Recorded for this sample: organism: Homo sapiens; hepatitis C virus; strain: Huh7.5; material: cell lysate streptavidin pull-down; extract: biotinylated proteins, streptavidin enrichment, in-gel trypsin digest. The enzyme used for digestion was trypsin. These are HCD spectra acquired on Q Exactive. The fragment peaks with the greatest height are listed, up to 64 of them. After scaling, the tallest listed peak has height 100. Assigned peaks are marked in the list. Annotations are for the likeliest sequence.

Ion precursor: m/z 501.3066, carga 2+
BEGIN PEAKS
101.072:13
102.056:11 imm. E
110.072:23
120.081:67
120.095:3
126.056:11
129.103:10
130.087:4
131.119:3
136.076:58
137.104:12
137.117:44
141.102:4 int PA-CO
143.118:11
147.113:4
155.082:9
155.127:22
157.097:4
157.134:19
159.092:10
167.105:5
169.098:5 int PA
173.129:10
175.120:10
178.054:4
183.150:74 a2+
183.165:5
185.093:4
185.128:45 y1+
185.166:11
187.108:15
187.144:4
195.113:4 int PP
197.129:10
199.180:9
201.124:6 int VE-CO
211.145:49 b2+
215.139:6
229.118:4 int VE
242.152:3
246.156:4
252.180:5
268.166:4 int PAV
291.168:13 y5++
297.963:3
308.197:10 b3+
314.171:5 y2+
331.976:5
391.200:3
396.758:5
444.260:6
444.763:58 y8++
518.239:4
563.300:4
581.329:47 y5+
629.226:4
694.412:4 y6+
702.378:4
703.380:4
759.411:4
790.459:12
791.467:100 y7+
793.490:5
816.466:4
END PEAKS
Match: LPPLPAVER[Label:13C(6)15N(4)] (firm)
Mass error: +4.2 ppm
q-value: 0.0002
Residues whose order the peaks leave open: P5-V7